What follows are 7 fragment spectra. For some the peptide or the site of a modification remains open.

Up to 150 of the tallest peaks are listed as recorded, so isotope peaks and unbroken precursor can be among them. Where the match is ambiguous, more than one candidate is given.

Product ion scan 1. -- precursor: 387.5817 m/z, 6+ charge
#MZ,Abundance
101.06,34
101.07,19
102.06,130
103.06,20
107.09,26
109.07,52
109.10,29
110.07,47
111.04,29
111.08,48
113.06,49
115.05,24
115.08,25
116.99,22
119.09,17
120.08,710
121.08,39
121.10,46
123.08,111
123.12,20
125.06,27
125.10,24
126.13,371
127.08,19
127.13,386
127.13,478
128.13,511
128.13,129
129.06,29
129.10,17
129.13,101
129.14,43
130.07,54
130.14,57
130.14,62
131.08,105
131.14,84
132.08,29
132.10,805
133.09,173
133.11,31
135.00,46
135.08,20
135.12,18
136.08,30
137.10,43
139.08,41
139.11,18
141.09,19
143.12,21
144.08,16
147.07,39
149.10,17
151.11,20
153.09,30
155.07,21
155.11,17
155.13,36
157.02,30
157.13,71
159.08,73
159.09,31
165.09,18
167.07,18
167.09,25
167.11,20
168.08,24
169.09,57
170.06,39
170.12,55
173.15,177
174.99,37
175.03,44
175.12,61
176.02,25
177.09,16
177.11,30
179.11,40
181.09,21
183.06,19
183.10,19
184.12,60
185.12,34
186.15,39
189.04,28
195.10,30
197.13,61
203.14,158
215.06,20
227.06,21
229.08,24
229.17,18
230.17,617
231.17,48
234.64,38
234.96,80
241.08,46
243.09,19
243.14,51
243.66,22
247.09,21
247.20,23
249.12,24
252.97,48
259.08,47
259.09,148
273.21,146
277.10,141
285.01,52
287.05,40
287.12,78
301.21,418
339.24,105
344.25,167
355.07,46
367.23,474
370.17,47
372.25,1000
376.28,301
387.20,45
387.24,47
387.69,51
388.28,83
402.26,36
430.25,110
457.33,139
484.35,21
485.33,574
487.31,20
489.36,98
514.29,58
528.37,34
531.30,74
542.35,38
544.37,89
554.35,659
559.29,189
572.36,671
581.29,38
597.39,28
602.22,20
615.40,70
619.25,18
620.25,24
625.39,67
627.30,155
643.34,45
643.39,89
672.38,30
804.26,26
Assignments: no assignments
Assignment: unassigned
Measured neutral mass: 2319.447 Da

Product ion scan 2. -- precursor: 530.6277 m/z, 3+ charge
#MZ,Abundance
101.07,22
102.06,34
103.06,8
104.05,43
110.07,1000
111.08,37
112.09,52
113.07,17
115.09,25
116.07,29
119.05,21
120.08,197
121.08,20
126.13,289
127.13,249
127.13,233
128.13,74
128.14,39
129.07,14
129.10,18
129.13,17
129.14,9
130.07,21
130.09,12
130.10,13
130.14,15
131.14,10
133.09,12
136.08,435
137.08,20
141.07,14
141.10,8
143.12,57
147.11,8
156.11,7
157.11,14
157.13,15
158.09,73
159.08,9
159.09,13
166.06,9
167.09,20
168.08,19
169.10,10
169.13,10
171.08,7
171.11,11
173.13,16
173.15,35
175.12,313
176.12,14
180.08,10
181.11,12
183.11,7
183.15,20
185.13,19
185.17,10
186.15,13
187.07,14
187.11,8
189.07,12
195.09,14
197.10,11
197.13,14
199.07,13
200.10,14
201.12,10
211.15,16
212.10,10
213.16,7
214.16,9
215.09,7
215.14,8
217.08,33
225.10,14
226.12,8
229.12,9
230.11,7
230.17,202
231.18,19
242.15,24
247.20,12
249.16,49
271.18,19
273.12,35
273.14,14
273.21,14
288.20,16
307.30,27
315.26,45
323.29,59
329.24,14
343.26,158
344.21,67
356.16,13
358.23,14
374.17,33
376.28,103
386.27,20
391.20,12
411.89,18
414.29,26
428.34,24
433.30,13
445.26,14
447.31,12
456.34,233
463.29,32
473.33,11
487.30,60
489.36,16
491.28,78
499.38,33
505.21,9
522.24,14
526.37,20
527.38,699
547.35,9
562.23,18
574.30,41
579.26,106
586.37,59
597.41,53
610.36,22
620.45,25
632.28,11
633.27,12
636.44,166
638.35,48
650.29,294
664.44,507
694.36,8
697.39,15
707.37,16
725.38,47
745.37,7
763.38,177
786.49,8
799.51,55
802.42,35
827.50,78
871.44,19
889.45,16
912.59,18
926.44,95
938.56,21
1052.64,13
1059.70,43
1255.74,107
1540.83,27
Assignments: 101.07 -> int AG-CO; 104.05 -> imm(M); 110.07 -> imm(H); 111.08 -> imm(H) isotope; 112.09 -> imm(R-NH3); 126.13 -> tag reporter; 127.13 -> tag reporter; 127.13 -> tag reporter; 128.13 -> tag reporter; 128.14 -> tag reporter; 129.07 -> int AG; 129.13 -> tag reporter; 129.14 -> tag reporter; 130.14 -> tag reporter; 131.14 -> tag reporter; 136.08 -> imm(Y); 137.08 -> imm(Y) isotope; 157.11 -> y1-H2O; 157.13 -> int IA-CO; 158.09 -> y1-NH3; 175.12 -> y1; 176.12 -> y1 isotope; 185.13 -> int IA; 189.07 -> int GM; 199.07 -> int TD-H2O; 217.08 -> int TD; 230.17 -> intact tag; 231.18 -> intact tag isotope; 242.15 -> int IAG; 273.12 -> y2-NH3; 315.26 -> a1; 343.26 -> b1; 374.17 -> y3-NH3; 391.20 -> y3; 428.34 -> a2; 456.34 -> b2; 499.38 -> a3; 505.21 -> y4-NH3; 522.24 -> y4; 527.38 -> b3; 562.23 -> y5-NH3; 579.26 -> y5; 632.28 -> y6-H2O; 633.27 -> y6-NH3; 636.44 -> a4; 650.29 -> y6; 664.44 -> b4; 745.37 -> y7-H2O; 763.38 -> y7; 799.51 -> a5; 827.50 -> b5; 926.44 -> y8
Assignment: [+229.1629]-LIAHYIAGMTDR
Probability correct: 99%
Close rivals: none in contention
PTMs: a TMT 6/10/11-plex tag on the N-terminus; Explained intensity: 72%; Measured neutral mass: 1588.861 Da

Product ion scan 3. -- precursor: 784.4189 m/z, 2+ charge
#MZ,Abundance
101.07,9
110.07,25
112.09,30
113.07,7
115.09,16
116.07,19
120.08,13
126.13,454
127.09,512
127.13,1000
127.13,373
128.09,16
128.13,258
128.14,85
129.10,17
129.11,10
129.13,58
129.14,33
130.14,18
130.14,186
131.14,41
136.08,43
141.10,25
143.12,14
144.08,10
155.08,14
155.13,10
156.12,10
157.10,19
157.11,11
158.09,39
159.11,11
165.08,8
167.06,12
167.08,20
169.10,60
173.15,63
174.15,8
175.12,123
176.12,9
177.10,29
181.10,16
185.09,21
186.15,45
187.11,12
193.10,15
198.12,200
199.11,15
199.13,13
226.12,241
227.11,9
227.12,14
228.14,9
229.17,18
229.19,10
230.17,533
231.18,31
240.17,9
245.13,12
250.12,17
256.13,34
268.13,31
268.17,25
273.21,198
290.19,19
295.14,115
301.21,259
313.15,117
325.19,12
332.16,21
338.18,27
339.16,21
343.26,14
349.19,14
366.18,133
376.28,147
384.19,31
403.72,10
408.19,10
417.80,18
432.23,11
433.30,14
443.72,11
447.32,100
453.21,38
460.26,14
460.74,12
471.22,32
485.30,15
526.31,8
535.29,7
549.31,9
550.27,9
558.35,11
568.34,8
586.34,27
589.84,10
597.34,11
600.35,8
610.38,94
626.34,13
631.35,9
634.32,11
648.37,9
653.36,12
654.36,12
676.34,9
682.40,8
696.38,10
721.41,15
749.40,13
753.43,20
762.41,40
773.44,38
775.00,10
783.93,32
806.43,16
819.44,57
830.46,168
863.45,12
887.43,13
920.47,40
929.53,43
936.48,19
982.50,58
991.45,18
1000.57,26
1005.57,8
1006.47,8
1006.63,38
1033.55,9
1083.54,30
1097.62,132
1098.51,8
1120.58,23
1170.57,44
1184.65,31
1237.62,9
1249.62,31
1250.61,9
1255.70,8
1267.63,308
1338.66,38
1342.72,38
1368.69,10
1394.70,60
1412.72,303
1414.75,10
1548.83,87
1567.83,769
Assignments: 112.09 -> imm(R-NH3); 126.13 -> tag reporter; 127.13 -> tag reporter; 127.13 -> tag reporter; 128.13 -> tag reporter; 128.14 -> tag reporter; 129.11 -> imm(R); 129.13 -> tag reporter; 129.14 -> tag reporter; 130.14 -> tag reporter; 130.14 -> tag reporter; 131.14 -> tag reporter; 136.08 -> imm(Y); 157.11 -> y1-H2O; 158.09 -> y1-NH3; 175.12 -> y1; 176.12 -> y1 isotope; 228.14 -> int GGL; 230.17 -> intact tag; 231.18 -> intact tag isotope; 245.13 -> y2-NH3; 273.21 -> a1; 301.21 -> b1; 332.16 -> y3-NH3; 349.19 -> y3; 485.30 -> b3; 535.29 -> y5; 558.35 -> a4; 568.34 -> b4-H2O; 586.34 -> b4; 631.35 -> y6-NH3; 634.32 -> y13++; 648.37 -> y6; 721.41 -> a5; 749.40 -> b5; 762.41 -> y8; 806.43 -> b6; 819.44 -> y9; 863.45 -> b7; 920.47 -> b8; 982.50 -> y10; 1005.57 -> a9; 1033.55 -> b9; 1083.54 -> y11; 1120.58 -> b10; 1170.57 -> y12; 1249.62 -> y13-H2O; 1250.61 -> y13-NH3; 1267.63 -> y13; 1567.83 -> parent
Assignment: [+229.1629]-APSTYGGGLSVSSR
Probability correct: 99%
Close rivals: none in contention
PTMs: a TMT 6/10/11-plex tag on the N-terminus; Explained intensity: 58%; Measured neutral mass: 1566.823 Da

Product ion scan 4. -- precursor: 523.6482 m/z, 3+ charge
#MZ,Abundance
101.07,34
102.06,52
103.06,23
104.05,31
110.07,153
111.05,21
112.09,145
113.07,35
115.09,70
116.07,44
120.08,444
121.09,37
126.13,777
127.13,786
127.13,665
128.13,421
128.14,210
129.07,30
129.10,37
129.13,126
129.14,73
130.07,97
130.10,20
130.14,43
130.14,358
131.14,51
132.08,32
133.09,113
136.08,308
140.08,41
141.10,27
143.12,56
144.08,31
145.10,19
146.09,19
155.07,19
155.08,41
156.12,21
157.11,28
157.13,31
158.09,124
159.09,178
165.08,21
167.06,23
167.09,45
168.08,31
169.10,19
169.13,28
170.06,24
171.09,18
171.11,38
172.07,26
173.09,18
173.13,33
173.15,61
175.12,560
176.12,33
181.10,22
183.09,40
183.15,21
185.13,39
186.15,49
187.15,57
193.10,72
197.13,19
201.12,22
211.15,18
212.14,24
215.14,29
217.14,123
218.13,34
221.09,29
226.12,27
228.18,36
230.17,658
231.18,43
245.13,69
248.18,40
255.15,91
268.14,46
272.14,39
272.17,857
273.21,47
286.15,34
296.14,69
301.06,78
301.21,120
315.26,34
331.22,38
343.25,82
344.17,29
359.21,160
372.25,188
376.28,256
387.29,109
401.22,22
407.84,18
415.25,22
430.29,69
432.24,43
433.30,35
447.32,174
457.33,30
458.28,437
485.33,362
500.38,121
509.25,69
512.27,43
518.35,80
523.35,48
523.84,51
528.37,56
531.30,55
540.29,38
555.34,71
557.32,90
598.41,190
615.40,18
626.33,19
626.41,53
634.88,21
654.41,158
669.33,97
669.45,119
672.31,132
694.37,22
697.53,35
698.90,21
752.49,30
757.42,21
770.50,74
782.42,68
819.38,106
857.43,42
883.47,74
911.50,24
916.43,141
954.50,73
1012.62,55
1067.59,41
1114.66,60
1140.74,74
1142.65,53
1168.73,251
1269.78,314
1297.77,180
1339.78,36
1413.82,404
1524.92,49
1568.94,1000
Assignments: 102.06 -> imm(E); 112.09 -> imm(R-NH3); 126.13 -> tag reporter; 127.13 -> tag reporter; 127.13 -> tag reporter; 128.13 -> tag reporter; 128.14 -> tag reporter; 129.13 -> tag reporter; 129.14 -> tag reporter; 130.14 -> tag reporter; 130.14 -> tag reporter; 131.14 -> tag reporter; 157.11 -> y1-H2O; 158.09 -> y1-NH3; 175.12 -> y1; 176.12 -> y1 isotope; 230.17 -> intact tag; 231.18 -> intact tag isotope; 255.15 -> y2-NH3; 272.17 -> y2; 273.21 -> a1; 301.21 -> b1; 372.25 -> b2; 401.22 -> y3; 457.33 -> a3; 485.33 -> b3; 540.29 -> y4-NH3; 557.32 -> y4; 598.41 -> b4; 634.88 -> y11++; 669.33 -> y5-NH3; 669.45 -> b5; 752.49 -> b6-H2O; 770.50 -> b6; 782.42 -> y6-NH3; 883.47 -> y7-NH3; 954.50 -> y8-NH3; 1067.59 -> y9-NH3; 1140.74 -> a9; 1168.73 -> b9; 1269.78 -> a10; 1297.77 -> b10; 1568.94 -> parent
Assignment: [+229.1629]-AALLATLEREPR
Probability correct: 99%
Close rivals: none in contention
PTMs: a TMT 6/10/11-plex tag on the N-terminus; Explained intensity: 58%; Measured neutral mass: 1567.923 Da

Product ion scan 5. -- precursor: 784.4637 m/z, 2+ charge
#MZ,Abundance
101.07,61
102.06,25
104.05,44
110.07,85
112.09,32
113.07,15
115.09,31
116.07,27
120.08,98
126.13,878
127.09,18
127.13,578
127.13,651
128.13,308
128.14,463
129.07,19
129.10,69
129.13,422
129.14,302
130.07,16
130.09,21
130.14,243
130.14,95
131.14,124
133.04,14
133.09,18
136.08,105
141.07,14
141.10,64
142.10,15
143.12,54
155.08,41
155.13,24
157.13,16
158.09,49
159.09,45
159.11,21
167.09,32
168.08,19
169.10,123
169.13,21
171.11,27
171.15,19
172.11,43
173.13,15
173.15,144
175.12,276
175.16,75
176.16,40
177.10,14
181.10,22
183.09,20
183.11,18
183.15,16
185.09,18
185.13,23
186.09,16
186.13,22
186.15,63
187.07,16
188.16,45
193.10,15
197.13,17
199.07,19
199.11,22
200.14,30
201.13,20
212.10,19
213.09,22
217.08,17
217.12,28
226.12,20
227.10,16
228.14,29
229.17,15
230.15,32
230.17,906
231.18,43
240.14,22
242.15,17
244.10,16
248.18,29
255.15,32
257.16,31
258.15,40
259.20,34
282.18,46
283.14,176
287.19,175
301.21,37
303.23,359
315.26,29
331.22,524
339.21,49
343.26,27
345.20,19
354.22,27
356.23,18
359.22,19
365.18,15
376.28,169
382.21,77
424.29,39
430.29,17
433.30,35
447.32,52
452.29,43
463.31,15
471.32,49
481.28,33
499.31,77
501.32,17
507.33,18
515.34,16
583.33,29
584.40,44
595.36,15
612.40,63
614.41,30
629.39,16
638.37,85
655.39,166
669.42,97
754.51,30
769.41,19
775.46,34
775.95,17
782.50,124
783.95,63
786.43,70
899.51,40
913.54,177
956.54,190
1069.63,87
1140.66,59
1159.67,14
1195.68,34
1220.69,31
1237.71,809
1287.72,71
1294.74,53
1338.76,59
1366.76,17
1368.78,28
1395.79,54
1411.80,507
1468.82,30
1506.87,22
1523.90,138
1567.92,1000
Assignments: 101.07 -> imm(Q); 104.05 -> imm(M); 112.09 -> imm(R-NH3); 126.13 -> tag reporter; 127.13 -> tag reporter; 127.13 -> tag reporter; 128.13 -> tag reporter; 128.14 -> tag reporter; 129.13 -> tag reporter; 129.14 -> tag reporter; 130.14 -> tag reporter; 130.14 -> tag reporter; 131.14 -> tag reporter; 158.09 -> y1-NH3; 175.12 -> y1; 230.17 -> intact tag; 231.18 -> intact tag isotope; 242.15 -> int ALG; 257.16 -> y2-NH3; 282.18 -> int PAL; 283.14 -> int PGQ; 303.23 -> a1; 331.22 -> b1; 339.21 -> int PALG; 356.23 -> y3-NH3; 382.21 -> int PGQV; 452.29 -> int PALGL; 471.32 -> a3; 481.28 -> int PGQVV; 499.31 -> b3; 501.32 -> y4; 583.33 -> int PALGLM; 584.40 -> a4; 612.40 -> b4; 638.37 -> y6-NH3; 655.39 -> y6; 669.42 -> b5; 754.51 -> a6; 769.41 -> y7-NH3; 775.46 -> parent-H2O++; 775.95 -> parent-NH3++; 782.50 -> b6; 786.43 -> y7; 899.51 -> y8; 913.54 -> b7; 956.54 -> y9; 1069.63 -> y10; 1140.66 -> y11; 1195.68 -> b10; 1220.69 -> y12-NH3; 1237.71 -> y12; 1294.74 -> b11; 1567.92 -> parent
Assignment: [+229.1629]-TPALGLMPGQVVR
Probability correct: 99%
Close rivals: none in contention
PTMs: a TMT 6/10/11-plex tag on the N-terminus; Explained intensity: 72%; Measured neutral mass: 1566.913 Da

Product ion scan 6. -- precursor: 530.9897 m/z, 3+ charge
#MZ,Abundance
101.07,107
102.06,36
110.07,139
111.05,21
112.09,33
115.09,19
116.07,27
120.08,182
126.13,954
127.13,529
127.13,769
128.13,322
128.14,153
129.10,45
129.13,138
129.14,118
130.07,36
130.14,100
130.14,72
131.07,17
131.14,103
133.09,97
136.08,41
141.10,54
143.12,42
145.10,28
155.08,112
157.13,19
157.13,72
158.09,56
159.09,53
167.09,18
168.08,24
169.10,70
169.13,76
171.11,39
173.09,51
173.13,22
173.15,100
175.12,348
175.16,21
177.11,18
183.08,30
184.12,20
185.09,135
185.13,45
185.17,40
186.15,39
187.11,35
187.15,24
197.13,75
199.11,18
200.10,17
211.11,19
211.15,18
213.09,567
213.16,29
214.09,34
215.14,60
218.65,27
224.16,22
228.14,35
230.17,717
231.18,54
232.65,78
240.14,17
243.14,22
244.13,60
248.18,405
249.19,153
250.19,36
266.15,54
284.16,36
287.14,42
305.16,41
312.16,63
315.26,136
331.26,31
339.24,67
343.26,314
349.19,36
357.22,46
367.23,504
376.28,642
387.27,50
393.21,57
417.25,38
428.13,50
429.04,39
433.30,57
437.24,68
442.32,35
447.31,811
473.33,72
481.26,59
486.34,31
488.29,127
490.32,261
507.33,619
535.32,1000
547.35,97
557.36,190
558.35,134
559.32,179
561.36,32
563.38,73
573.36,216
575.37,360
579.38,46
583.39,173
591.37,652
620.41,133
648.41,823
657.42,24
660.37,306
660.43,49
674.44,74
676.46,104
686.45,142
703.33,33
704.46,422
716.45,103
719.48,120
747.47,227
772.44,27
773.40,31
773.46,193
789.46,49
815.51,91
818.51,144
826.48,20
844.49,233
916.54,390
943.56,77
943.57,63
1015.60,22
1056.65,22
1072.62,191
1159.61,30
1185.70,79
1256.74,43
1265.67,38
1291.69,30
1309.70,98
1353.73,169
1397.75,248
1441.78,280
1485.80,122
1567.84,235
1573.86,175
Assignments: 102.06 -> imm(E); 110.07 -> imm(H); 112.09 -> imm(R-NH3); 126.13 -> tag reporter; 127.13 -> tag reporter; 127.13 -> tag reporter; 128.13 -> tag reporter; 128.14 -> tag reporter; 129.13 -> tag reporter; 129.14 -> tag reporter; 130.14 -> tag reporter; 130.14 -> tag reporter; 131.14 -> tag reporter; 158.09 -> y1-NH3; 175.12 -> y1; 184.12 -> b1++; 230.17 -> intact tag; 231.18 -> intact tag isotope; 232.65 -> b2++; 244.13 -> int TAA; 287.14 -> y2-NH3; 339.24 -> a1; 357.22 -> int ALTA; 367.23 -> b1; 417.25 -> y3; 488.29 -> y4; 507.33 -> a3; 535.32 -> b3; 559.32 -> y5; 620.41 -> a4; 648.41 -> b4; 660.37 -> y6; 719.48 -> a5; 747.47 -> b5; 773.46 -> y7; 818.51 -> b6; 826.48 -> y8-H2O; 844.49 -> y8; 943.56 -> y9; 1056.65 -> y10
Assignment: [+229.1629]-HPALVALTAALER
Probability correct: 99%
Close rivals: none in contention
PTMs: a TMT 6/10/11-plex tag on the N-terminus; Explained intensity: 46%; Measured neutral mass: 1589.947 Da

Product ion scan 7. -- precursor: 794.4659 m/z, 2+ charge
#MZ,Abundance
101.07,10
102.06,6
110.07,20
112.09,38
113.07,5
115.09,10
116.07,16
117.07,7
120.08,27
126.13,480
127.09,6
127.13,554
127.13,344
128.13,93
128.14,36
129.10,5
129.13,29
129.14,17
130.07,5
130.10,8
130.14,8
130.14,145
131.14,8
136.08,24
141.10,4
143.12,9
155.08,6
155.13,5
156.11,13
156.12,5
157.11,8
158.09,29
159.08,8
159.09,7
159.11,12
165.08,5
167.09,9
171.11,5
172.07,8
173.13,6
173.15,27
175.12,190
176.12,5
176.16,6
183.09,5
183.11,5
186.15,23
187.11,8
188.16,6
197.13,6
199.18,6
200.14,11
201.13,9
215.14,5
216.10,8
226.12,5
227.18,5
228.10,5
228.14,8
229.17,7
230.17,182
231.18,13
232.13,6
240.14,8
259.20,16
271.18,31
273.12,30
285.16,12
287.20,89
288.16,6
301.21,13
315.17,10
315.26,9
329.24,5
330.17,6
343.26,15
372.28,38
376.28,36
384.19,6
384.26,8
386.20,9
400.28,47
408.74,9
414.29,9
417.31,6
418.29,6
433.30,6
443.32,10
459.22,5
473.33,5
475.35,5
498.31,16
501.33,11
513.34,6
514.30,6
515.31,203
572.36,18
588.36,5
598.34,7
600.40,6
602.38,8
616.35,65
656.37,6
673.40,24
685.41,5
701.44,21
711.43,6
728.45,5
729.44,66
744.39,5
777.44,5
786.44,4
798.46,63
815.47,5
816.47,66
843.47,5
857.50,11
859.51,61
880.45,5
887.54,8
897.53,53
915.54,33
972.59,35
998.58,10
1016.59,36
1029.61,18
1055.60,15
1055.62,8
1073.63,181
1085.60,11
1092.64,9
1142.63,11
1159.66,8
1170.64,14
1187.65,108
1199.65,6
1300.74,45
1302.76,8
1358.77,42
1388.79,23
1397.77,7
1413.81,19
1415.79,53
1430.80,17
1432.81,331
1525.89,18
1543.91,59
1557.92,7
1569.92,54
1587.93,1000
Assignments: 112.09 -> imm(R-NH3); 126.13 -> tag reporter; 127.13 -> tag reporter; 127.13 -> tag reporter; 128.13 -> tag reporter; 128.14 -> tag reporter; 129.13 -> tag reporter; 129.14 -> tag reporter; 130.14 -> tag reporter; 130.14 -> tag reporter; 131.14 -> tag reporter; 157.11 -> y1-H2O; 158.09 -> y1-NH3; 159.08 -> int TG; 159.11 -> int SV-CO; 172.07 -> int GN; 173.13 -> int IS-CO; 175.12 -> y1; 176.12 -> y1 isotope; 183.11 -> int IS-H2O; 187.11 -> int SV; 197.13 -> int TI-H2O; 199.18 -> int IL-CO; 200.14 -> int NI-CO; 201.13 -> int IS; 215.14 -> int TI; 227.18 -> int IL; 228.14 -> int NI; 230.17 -> intact tag; 231.18 -> intact tag isotope; 259.20 -> a1; 271.18 -> y2-NH3; 273.12 -> int TGN; 285.16 -> int GNI; 287.20 -> b1; 288.16 -> int SVT; 330.17 -> int LDT; 372.28 -> a2; 384.26 -> y3-NH3; 386.20 -> int TGNI; 400.28 -> b2; 498.31 -> y4-NH3; 515.31 -> b3; 572.36 -> y5; 588.36 -> a4; 598.34 -> b4-H2O; 616.35 -> b4; 656.37 -> y6-NH3; 673.40 -> y6; 701.44 -> a5; 711.43 -> b5-H2O; 729.44 -> b5; 798.46 -> b6-H2O; 816.47 -> b6; 859.51 -> y8; 887.54 -> a7; 897.53 -> b7-H2O; 915.54 -> b7; 972.59 -> y9; 998.58 -> b8-H2O; 1016.59 -> b8; 1055.60 -> b9-H2O; 1055.62 -> y10-H2O; 1073.63 -> y10; 1159.66 -> a10; 1187.65 -> b10; 1300.74 -> b11; 1413.81 -> b12; 1587.93 -> parent
Assignment: [+229.1629]-GLDTISVTGNILR
Probability correct: 99%
Close rivals: none in contention
PTMs: a TMT 6/10/11-plex tag on the N-terminus; Explained intensity: 79%; Measured neutral mass: 1586.917 Da

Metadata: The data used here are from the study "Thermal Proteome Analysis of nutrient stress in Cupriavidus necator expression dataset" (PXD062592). Taxon: Cupriavidus necator H16. Proteins were digested with trypsin. Spectrometer: Q Exactive. Processing: isotope clusters collapsed and converted to charge 1; other peaks left as measured.